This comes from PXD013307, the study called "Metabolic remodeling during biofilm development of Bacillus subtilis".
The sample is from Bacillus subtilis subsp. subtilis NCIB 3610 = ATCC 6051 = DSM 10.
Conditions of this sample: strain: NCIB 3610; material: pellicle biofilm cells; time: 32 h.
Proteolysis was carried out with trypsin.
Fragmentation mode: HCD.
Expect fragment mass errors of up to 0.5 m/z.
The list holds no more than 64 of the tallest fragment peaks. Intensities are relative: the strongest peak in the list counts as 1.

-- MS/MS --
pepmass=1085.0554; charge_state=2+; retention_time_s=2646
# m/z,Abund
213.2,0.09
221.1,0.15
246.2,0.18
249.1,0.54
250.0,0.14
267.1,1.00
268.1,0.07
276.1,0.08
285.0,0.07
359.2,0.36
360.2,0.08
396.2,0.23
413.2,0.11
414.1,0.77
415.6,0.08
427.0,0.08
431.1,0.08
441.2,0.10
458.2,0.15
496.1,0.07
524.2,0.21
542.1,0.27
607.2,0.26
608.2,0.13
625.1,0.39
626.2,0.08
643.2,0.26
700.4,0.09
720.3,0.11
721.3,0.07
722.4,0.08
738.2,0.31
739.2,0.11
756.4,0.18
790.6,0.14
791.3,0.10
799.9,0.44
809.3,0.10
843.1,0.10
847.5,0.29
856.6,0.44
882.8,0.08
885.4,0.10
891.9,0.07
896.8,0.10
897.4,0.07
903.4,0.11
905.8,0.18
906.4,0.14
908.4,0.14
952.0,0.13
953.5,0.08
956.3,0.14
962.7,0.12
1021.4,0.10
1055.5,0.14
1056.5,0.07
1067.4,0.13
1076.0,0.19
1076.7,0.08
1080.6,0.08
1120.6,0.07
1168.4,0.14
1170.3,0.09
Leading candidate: EHFQTIFGENHEELVLVK [very high, 99%]
Mods: none
Formula: C99H149N25O30
Intensity explained: 60%
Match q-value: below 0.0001
From protein: GTP cyclohydrolase 1 (folE, P19465)
Species: Bacillus subtilis
Order taken from the database: E1-H2, G8-E9, N10-E12, V17-K18
Fragment annotation: 267.1 b2, 414.1 b3, 249.1 b2-H2O, 856.6 b14++, 799.9 b13++, 625.1 b5-H2O or y11-H2O++, 359.2 y3, 738.2 b6-H2O, 542.1 b4, 643.2 b5, 396.2 b3-H2O, 524.2 b4-H2O, 1076.0 parent-H2O++, 756.4 b6, 246.2 y2, 458.2 y4, 952.0 y16++, 903.4 b7, 441.2 y4-NH3, 885.4 b7-H2O, 700.4 y6, 1080.6 y9, 360.2 y3 isotope